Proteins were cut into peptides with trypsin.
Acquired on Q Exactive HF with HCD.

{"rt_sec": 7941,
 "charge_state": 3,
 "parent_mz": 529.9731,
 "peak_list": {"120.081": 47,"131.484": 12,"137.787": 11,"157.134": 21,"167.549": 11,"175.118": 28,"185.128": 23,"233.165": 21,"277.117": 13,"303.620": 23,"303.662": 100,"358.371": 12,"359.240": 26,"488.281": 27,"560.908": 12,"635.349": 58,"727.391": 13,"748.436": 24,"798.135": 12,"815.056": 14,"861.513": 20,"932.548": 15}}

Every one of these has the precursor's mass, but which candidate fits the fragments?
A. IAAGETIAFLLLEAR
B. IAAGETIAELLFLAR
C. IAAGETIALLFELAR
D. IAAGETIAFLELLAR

Candidate C, IAAGETIALLFELAR.

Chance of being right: 99%
Matched peaks:
175.118,y1
359.240,y3
488.281,y4
635.349,y5
748.436,y6
861.513,y7
932.548,y8
185.128,b2
727.391,b8
157.134,a2
277.117,int FE
120.081,F immonium